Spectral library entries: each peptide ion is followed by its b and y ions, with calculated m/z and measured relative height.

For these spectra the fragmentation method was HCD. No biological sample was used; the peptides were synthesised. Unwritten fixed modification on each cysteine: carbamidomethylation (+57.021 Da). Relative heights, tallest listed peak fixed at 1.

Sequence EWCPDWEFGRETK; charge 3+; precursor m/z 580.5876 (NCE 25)
1052.516 : 0.01 <y8>,
866.437 : 0.01 <y7>,
737.394 : 0.02 <y6>,
712.817 : 0.32 <y11++>,
632.801 : 1.00 <y10++>,
590.326 : 0.01 <y5>,
584.275 : 0.04 <y9++>,
526.762 : 0.07 <y8++>,
476.160 : 0.01 <b3>,
433.722 : 0.01 <y7++>,
369.201 : 0.01 <y6++>,
316.129 : 0.02 <b2>,
248.160 : 0.03 <y2>

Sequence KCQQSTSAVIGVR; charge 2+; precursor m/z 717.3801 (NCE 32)
1305.658 : 0.56 <y12>,
1145.627 : 0.88 <y11>,
1017.569 : 0.69 <y10>,
990.467 : 0.11 <b9>,
889.510 : 1.00 <y9>,
802.478 : 0.35 <y8>,
701.430 : 0.34 <y7>,
653.333 : 0.17 <y12++>,
614.398 : 0.12 <y6>,
543.361 : 0.14 <y5>,
444.293 : 0.25 <y4>,
331.209 : 0.21 <y3>,
289.133 : 0.37 <b2>,
175.119 : 0.25 <y1>

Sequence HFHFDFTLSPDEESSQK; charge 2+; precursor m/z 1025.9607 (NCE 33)
1629.728 : 0.05 <y14>,
1482.659 : 0.11 <y13>,
1367.633 : 0.08 <y12>,
1220.564 : 0.18 <y11>,
1132.521 : 0.11 <b9>,
1119.516 : 0.06 <y10>,
1045.489 : 0.11 <b8>,
1006.432 : 0.40 <y9>,
932.405 : 0.05 <b7>,
919.400 : 0.52 <y8>,
883.897 : 0.15 <y15++>,
831.357 : 0.17 <b6>,
707.321 : 0.38 <y6>,
684.289 : 0.16 <b5>,
578.278 : 0.18 <y5>,
569.262 : 0.04 <b4>,
460.204 : 0.14 <y8++>,
449.235 : 0.31 <y4>,
422.194 : 0.15 <b3>,
362.203 : 0.18 <y3>,
285.135 : 1.00 <b2>,
275.171 : 0.11 <y2>,
147.113 : 0.05 <y1>

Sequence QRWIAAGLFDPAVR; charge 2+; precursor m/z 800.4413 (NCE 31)
1315.716 : 0.03 <y12>,
1158.605 : 0.51 <b10>,
1016.552 : 0.02 <y10>,
874.478 : 0.02 <y8>,
783.426 : 0.03 <b7>,
442.277 : 1.00 <y4>,
285.167 : 0.03 <b2>,
175.119 : 0.10 <y1>

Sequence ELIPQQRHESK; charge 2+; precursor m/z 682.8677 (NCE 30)
1131.591 : 0.07 <b9>,
1122.601 : 0.04 <y9>,
1009.517 : 0.86 <y8>,
1002.548 : 0.02 <b8>,
912.465 : 0.02 <y7>,
865.489 : 0.02 <b7>,
784.406 : 0.04 <y6>,
656.347 : 0.01 <y5>,
618.346 : 0.02 <y10++>,
609.815 : 0.06 <b10++>,
566.299 : 0.04 <b9++>,
561.804 : 0.21 <y9++>,
505.262 : 1.00 <y8++>,
363.187 : 0.02 <y3>,
356.218 : 0.04 <b3>,
243.134 : 0.56 <b2>,
234.145 : 0.12 <y2>,
147.113 : 0.01 <y1>

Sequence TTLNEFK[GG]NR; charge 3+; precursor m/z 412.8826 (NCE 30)
921.454 : 0.64 <y6>,
807.411 : 0.58 <y5>,
678.368 : 1.00 <y4>,
559.272 : 0.10 <b5>,
531.764 : 0.02 <b8++>,
531.300 : 0.85 <y3>,
517.773 : 0.08 <y7++>,
461.230 : 0.12 <y6++>,
430.230 : 0.05 <b4>,
404.209 : 0.13 <y5++>,
339.688 : 0.08 <y4++>,
316.187 : 0.02 <b3>,
289.162 : 0.79 <y2>,
266.154 : 0.03 <y3++>,
203.103 : 0.40 <b2>,
175.119 : 0.13 <y1>

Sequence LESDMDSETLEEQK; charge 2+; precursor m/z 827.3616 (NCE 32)
1540.632 : 0.05 <y13>,
1411.589 : 0.50 <y12>,
1324.557 : 0.14 <y11>,
1209.530 : 0.25 <y10>,
1078.490 : 0.50 <y9>,
1008.383 : 0.05 <b9>,
963.463 : 0.45 <y8>,
876.431 : 0.17 <y7>,
747.388 : 0.38 <y6>,
691.260 : 0.04 <b6>,
646.341 : 0.24 <y5>,
576.233 : 0.03 <b5>,
533.257 : 0.42 <y4>,
445.193 : 0.15 <b4>,
404.214 : 0.22 <y3>,
330.166 : 0.12 <b3>,
275.171 : 0.19 <y2>,
243.134 : 1.00 <b2>,
147.113 : 0.12 <y1>

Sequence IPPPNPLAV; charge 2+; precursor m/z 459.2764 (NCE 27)
800.466 : 0.41 <b8>,
729.429 : 0.40 <b7>,
707.409 : 0.10 <y7>,
616.345 : 0.19 <b6>,
519.293 : 1.00 <b5>,
399.260 : 0.04 <y4>,
308.197 : 0.01 <b3>,
211.144 : 0.08 <b2>,
189.123 : 0.34 <y2>,
118.086 : 0.32 <y1>

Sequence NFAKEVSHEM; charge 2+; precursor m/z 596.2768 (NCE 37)
930.435 : 0.55 <y8>,
859.398 : 0.45 <y7>,
776.394 : 0.30 <b7>,
731.303 : 0.44 <y6>,
689.362 : 0.08 <b6>,
602.260 : 0.32 <y5>,
590.293 : 0.23 <b5>,
539.255 : 0.08 <y9++>,
503.192 : 0.70 <y4>,
465.721 : 0.10 <y8++>,
430.203 : 0.15 <y7++>,
416.160 : 0.87 <y3>,
333.156 : 0.59 <b3>,
279.101 : 0.10 <y2>,
262.119 : 1.00 <b2>,
150.058 : 0.24 <y1>

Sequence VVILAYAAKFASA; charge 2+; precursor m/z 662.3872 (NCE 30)
1147.687 : 0.10 <b11>,
1125.630 : 0.12 <y11>,
1076.650 : 0.08 <b10>,
1012.546 : 0.27 <y10>,
899.462 : 0.53 <y9>,
828.425 : 0.56 <y8>,
801.487 : 0.07 <b8>,
730.450 : 0.08 <b7>,
665.362 : 0.32 <y7>,
659.413 : 0.09 <b6>,
594.325 : 0.28 <y6>,
523.287 : 0.24 <y5>,
496.349 : 0.17 <b5>,
465.295 : 0.03 <b9++>,
425.312 : 0.17 <b4>,
395.193 : 0.04 <y4>,
312.228 : 0.82 <b3>,
248.124 : 0.04 <y3>,
199.144 : 1.00 <b2>,
177.087 : 0.33 <y2>

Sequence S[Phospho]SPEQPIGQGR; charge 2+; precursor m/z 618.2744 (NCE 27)
981.511 : 0.07 <y9>,
884.458 : 0.54 <y8>,
755.416 : 0.24 <y7>,
627.357 : 1.00 <y6>,
534.775 : 0.07 <y10++>,
530.305 : 0.05 <y5>,
491.259 : 0.87 <y9++>,
417.220 : 0.17 <y4>,
360.199 : 0.03 <y3>,
232.140 : 0.07 <y2>,
175.119 : 0.09 <y1>

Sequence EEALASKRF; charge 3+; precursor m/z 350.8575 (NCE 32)
721.436 : 0.10 <y6>,
608.352 : 1.00 <y5>,
537.314 : 0.72 <y4>,
450.282 : 0.20 <y3>,
396.740 : 0.07 <y7++>,
361.221 : 0.16 <y6++>,
322.187 : 0.11 <y2>,
304.679 : 0.32 <y5++>,
269.161 : 0.17 <y4++>,
166.086 : 0.01 <y1>

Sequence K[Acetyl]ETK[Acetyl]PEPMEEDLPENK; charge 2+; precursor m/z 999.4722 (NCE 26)
1698.789 : 0.05 <y14>,
1597.741 : 0.05 <y13>,
1511.693 : 0.09 <b12>,
1427.636 : 1.00 <y12>,
1398.609 : 0.04 <b11>,
1330.583 : 0.03 <y11>,
1201.541 : 0.28 <y10>,
1154.540 : 0.01 <b9>,
1025.497 : 0.01 <b8>,
973.447 : 0.02 <y8>,
849.898 : 0.06 <y14++>,
844.405 : 0.03 <y7>,
799.374 : 0.07 <y13++>,
797.404 : 0.09 <b6>,
715.362 : 0.03 <y6>,
714.322 : 0.08 <y12++>,
600.335 : 0.11 <y5>,
571.309 : 0.23 <b4>,
487.251 : 0.40 <y4>,
401.203 : 0.12 <b3>,
300.155 : 0.19 <b2>,
261.156 : 0.05 <y2>